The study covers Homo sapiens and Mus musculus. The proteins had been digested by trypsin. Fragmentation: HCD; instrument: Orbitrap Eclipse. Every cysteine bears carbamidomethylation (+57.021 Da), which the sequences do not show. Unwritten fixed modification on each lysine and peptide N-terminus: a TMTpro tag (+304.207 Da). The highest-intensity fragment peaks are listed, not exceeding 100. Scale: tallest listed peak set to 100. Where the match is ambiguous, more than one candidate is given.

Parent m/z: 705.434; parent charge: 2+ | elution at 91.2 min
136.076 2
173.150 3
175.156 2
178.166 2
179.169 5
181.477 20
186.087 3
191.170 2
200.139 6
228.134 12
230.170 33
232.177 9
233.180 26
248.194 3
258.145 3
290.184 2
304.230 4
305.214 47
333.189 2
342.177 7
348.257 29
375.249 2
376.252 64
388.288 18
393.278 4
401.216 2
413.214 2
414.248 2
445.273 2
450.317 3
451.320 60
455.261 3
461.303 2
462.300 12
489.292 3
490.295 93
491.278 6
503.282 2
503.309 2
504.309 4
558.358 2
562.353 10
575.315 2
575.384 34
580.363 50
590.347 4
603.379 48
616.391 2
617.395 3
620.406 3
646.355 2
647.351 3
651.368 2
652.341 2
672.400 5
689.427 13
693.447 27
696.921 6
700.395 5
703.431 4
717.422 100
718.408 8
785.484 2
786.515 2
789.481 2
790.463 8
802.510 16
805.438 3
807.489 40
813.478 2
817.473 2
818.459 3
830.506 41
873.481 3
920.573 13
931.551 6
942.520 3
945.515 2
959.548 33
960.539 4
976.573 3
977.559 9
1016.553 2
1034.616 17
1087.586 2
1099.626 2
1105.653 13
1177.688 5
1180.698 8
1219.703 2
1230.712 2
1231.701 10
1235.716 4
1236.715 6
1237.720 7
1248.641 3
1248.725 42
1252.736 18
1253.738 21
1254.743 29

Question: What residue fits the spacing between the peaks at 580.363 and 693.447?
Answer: The interval measures 113.084 and matches leucine or isoleucine (L/I), residue mass 113.084.

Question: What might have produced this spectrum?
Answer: ANINIEK, probability 0.99

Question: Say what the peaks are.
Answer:
* 200.14 = internal NI-CO
* 228.13 = internal NI
* 305.21 = cleaved tag
* 342.18 = internal NIN
* 348.26 = a1
* 376.25 = b1
* 451.32 = y1
* 455.26 = internal NINI
* 462.30 = a2
* 490.30 = b2
* 562.35 = y2-H2O
* 575.38 = a3
* 580.36 = y2
* 603.38 = b3
* 689.43 = a4
* 693.45 = y3
* 696.92 = parent-NH3++
* 700.40 = b4-NH3
* 717.42 = b4
* 789.48 = y4-H2O
* 790.46 = y4-NH3
* 802.51 = a5
* 807.49 = y4
* 813.48 = b5-NH3
* 830.51 = b5
* 920.57 = y5
* 931.55 = a6
* 942.52 = b6-NH3
* 959.55 = b6
* 1034.62 = y6

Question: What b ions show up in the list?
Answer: b1, b2, b3, b4, b5 and b6.